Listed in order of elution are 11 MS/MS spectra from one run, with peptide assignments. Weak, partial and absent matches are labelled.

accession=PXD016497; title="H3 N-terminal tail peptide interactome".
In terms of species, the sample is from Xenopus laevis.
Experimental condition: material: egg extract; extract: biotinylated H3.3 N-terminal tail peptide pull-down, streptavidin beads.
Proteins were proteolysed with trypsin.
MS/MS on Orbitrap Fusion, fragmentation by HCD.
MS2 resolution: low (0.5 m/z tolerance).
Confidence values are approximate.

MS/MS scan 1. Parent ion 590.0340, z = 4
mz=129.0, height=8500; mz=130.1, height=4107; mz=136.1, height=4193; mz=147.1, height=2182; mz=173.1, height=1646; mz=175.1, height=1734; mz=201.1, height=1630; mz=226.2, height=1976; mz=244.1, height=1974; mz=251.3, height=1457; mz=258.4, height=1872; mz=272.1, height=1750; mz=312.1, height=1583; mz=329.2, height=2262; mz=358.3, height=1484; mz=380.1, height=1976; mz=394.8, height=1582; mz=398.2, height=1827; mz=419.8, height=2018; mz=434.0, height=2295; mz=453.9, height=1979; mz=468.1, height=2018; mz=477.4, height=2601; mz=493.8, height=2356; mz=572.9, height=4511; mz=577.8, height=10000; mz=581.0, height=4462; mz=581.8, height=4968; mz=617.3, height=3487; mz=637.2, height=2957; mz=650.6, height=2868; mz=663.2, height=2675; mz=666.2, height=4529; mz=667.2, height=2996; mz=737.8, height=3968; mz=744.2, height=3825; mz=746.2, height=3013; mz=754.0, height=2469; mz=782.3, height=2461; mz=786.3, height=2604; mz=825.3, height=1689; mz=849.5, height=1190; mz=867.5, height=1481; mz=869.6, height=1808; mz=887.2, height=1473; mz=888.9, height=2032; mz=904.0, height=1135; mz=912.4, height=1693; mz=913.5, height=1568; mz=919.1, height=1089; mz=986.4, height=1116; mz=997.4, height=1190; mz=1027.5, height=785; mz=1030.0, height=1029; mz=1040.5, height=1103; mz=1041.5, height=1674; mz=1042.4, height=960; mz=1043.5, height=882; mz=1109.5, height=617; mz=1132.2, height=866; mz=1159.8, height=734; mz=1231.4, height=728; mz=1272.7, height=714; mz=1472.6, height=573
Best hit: KGEAEFHLQNYSSAEESFRK (0.95)
Mass error: -0.6 ppm | Explained intensity: 34% | Bond coverage: 10 of 19 | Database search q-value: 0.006
Fragment matches: {"147.1": "y1+ +K", "666.2": "y5+", "398.2": "y6++ +E", "477.4": "y8++ +SA", "986.4": "y16++", "744.2": "y19+++ +GEA", "258.4": "b5++", "912.4": "b8+ +FHL", "577.8": "b10++ +QN", "746.2": "b13++ +YSS", "129.0": "y1-H2O+", "849.5": "y7-NH3+", "782.3": "b7-NH3+ or b14++", "1040.5": "y9+ or b9+", "136.1": "imm. Y"}

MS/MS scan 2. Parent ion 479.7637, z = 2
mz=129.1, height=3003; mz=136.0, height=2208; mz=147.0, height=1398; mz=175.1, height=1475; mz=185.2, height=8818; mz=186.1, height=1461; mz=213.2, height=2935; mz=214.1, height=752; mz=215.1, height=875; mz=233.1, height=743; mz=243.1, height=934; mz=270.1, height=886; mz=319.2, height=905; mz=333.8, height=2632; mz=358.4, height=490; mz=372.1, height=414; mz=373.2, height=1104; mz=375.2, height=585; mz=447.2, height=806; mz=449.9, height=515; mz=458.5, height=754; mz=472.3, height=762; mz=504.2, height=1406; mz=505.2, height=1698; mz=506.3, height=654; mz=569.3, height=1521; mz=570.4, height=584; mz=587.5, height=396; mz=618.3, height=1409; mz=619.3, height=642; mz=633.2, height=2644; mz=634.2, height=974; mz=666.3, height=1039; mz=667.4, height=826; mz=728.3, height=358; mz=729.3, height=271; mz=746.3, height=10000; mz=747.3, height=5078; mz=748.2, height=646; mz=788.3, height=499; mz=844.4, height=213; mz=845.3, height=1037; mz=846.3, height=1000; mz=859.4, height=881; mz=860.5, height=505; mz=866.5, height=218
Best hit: LVIEEAER (0.98)
Mass error: -0.3 ppm | Explained intensity: 51% | Bond coverage: 6 of 7 | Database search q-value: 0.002
Fragment matches: {"175.1": "y1+ +R", "375.2": "y3+ +AE", "504.2": "y4+ +E", "633.2": "y5+ +E", "746.3": "y6+ +I", "845.3": "y7+ +V", "213.2": "b2+ +LV", "728.3": "y6-H2O+", "185.2": "a2+", "634.2": "y5+ M+1", "747.3": "y6+ M+1"}

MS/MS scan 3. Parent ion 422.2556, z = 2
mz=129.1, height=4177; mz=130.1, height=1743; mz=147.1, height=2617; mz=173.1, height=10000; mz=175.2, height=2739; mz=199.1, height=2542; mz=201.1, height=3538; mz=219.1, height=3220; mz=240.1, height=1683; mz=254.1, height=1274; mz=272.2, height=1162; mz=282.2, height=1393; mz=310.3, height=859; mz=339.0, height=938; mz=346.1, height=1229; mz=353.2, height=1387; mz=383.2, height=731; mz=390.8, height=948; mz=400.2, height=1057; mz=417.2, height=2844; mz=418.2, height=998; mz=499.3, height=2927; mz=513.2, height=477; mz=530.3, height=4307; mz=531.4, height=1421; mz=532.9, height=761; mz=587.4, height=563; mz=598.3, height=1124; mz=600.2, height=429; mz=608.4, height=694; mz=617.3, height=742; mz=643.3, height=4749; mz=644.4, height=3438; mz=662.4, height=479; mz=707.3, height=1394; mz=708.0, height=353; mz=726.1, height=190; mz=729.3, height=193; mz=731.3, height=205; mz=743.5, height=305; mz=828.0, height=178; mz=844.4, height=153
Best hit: unassigned

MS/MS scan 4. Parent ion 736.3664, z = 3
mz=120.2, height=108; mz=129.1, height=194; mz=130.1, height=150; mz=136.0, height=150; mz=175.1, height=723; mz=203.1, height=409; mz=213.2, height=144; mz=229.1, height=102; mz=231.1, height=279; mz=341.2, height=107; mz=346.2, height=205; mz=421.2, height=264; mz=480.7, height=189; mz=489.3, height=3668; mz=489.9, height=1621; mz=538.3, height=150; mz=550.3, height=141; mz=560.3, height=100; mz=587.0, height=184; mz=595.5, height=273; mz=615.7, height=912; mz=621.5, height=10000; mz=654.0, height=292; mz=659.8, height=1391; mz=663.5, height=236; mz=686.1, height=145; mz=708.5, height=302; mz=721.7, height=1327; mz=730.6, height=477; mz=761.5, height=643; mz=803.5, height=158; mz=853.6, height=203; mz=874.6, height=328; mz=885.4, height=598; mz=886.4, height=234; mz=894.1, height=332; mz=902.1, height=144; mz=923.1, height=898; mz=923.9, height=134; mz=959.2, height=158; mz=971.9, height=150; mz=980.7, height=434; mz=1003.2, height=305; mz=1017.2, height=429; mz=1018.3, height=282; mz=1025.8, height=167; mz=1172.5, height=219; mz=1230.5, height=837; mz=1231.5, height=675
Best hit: unassigned

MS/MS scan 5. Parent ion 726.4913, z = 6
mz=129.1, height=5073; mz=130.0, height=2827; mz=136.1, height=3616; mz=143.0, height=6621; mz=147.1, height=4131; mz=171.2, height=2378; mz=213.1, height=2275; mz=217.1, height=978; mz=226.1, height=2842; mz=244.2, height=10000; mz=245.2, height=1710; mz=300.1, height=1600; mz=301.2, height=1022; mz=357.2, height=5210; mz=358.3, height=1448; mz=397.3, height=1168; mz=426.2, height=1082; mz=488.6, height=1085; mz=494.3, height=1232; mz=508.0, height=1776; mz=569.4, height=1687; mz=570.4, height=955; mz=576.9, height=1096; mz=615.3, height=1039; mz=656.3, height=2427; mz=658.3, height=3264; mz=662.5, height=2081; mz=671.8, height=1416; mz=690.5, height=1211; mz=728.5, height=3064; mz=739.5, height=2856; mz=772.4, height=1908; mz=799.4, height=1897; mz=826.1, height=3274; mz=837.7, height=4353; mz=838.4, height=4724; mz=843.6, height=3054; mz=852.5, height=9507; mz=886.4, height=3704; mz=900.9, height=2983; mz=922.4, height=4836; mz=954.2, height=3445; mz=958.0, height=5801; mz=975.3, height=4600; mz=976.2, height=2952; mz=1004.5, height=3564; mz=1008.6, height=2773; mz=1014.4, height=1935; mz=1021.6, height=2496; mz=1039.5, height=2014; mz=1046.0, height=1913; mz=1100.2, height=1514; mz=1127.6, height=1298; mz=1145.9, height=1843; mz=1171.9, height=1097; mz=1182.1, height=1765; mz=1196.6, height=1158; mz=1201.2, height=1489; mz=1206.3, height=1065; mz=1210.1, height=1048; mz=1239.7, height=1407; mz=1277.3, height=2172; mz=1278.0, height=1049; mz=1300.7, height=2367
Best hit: none found

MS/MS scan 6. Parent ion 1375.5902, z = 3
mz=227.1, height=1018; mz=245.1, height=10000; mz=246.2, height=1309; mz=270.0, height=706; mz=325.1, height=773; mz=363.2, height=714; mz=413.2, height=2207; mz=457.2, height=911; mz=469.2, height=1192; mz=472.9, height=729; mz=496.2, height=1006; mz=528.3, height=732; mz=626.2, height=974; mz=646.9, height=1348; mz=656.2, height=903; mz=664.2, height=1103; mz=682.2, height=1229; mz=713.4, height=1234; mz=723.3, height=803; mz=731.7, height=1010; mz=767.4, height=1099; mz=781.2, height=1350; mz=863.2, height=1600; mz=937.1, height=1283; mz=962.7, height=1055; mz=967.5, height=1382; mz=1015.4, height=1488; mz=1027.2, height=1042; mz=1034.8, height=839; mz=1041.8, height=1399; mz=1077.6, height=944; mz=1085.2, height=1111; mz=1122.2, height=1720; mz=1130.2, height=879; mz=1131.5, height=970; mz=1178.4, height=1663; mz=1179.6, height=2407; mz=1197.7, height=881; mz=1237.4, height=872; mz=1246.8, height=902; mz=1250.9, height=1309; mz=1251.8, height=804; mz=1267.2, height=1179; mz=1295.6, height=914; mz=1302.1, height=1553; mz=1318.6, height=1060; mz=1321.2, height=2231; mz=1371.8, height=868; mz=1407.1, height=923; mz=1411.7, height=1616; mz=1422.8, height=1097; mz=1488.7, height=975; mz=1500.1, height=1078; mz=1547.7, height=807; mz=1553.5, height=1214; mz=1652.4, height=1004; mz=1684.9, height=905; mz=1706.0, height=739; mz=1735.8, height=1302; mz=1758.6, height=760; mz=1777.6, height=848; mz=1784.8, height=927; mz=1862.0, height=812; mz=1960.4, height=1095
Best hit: unidentified

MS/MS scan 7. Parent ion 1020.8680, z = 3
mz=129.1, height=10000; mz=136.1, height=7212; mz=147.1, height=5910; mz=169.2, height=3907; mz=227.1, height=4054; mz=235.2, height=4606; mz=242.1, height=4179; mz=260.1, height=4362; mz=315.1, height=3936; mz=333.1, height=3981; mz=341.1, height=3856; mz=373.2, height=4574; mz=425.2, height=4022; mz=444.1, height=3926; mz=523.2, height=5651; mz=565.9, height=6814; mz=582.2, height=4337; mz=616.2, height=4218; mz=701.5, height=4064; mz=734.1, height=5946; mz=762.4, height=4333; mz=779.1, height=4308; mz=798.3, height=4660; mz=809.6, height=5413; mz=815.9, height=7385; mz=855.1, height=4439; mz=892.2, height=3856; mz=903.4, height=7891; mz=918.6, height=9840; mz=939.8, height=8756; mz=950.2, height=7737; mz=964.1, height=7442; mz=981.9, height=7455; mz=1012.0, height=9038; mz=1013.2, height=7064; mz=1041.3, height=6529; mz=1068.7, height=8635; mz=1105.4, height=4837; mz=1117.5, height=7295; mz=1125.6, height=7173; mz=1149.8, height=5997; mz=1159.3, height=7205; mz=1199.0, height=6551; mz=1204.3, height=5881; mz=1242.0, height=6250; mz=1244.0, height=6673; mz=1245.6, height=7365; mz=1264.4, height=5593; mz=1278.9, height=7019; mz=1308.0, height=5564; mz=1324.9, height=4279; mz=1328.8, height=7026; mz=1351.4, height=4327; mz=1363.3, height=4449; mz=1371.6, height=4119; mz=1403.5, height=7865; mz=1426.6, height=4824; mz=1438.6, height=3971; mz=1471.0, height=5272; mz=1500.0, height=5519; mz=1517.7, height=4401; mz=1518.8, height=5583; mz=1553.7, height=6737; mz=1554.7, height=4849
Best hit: unassigned

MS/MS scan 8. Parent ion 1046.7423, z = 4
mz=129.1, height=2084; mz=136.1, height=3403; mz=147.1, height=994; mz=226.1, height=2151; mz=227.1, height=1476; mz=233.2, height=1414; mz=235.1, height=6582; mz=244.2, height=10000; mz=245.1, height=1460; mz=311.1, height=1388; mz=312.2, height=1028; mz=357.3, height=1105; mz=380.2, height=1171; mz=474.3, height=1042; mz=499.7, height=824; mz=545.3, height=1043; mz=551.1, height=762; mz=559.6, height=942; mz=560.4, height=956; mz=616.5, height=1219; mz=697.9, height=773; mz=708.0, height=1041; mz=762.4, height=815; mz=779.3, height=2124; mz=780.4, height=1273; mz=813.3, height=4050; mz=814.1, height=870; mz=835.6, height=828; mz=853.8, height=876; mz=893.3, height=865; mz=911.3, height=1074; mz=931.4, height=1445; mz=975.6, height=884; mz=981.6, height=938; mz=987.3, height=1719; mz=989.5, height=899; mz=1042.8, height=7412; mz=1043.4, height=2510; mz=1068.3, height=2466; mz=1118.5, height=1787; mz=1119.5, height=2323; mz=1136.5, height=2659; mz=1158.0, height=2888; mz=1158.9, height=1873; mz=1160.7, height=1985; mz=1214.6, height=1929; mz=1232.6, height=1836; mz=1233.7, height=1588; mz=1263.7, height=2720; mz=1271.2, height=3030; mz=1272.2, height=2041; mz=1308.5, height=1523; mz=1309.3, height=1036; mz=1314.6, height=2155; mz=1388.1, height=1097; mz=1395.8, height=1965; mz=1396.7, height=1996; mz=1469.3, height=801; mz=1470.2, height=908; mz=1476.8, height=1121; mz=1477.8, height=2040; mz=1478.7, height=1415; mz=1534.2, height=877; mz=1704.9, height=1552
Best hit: no confident match

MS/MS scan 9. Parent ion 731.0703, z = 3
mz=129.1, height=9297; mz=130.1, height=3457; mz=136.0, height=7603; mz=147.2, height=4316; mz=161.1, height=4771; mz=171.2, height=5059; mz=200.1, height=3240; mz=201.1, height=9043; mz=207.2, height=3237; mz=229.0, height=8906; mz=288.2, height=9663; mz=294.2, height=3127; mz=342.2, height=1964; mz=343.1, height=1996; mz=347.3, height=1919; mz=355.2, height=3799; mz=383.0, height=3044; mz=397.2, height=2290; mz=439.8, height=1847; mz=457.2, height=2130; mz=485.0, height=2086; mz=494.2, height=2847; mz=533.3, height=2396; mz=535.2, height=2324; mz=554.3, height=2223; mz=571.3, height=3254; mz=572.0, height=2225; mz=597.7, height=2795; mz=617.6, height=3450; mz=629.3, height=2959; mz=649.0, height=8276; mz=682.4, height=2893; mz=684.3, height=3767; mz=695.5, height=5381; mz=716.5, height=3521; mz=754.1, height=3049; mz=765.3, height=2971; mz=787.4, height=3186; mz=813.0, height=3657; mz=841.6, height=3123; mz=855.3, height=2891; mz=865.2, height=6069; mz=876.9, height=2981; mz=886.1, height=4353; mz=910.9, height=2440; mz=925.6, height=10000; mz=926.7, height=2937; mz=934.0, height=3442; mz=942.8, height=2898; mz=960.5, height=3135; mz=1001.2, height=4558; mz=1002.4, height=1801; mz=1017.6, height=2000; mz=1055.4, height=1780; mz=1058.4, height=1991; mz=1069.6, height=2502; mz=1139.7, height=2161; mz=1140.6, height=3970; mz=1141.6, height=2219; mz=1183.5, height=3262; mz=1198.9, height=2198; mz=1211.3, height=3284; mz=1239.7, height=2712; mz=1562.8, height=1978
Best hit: unassigned

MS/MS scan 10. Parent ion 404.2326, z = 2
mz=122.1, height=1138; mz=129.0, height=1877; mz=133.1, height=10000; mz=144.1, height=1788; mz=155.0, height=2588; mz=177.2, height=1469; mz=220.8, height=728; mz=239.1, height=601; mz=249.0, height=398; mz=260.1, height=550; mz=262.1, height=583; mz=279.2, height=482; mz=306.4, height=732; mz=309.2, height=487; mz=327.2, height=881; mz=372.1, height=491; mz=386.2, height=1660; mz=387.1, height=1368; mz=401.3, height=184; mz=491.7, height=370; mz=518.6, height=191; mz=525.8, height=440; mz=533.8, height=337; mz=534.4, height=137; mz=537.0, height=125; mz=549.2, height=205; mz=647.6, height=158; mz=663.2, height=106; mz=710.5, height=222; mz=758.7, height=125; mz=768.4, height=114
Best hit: unidentified

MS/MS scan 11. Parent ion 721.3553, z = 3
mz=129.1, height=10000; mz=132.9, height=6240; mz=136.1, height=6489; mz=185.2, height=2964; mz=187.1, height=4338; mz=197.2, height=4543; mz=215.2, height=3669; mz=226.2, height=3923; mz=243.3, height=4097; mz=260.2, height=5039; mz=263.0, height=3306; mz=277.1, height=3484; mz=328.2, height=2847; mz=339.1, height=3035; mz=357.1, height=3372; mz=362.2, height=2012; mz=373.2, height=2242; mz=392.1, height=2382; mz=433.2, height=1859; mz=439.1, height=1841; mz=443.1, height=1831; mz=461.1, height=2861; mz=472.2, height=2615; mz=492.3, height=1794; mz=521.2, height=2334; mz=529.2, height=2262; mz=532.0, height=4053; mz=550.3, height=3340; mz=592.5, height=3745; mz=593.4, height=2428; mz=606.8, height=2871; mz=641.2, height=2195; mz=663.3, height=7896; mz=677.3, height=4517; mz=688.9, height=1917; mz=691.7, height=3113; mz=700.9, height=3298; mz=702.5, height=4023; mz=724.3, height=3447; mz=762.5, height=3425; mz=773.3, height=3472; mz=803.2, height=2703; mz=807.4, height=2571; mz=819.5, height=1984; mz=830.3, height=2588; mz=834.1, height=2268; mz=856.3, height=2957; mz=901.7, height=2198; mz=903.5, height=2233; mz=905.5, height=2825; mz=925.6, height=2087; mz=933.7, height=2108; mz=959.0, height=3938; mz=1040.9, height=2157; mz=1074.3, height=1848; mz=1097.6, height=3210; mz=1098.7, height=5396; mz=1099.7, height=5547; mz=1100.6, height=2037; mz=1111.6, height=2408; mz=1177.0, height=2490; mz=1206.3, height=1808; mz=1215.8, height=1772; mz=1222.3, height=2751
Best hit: ITAFEDFVQSM(ox)DVAAFNKI (0.99)
Mass error: +1.8 ppm | Explained intensity: 24% | Bond coverage: 9 of 18 | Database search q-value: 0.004
Fragment matches: {"260.2": "y2+ +KI", "521.2": "y4+ +FN", "592.5": "y5+ +A", "663.3": "y6+ +A", "762.5": "y7+ +V", "1111.6": "y10+ +SM(ox)D", "215.2": "b2+ +IT", "433.2": "b4+ +AF", "677.3": "b6+ +ED", "700.9": "b12++", "197.2": "b2-H2O+", "905.5": "b8-H2O+", "187.1": "a2+"}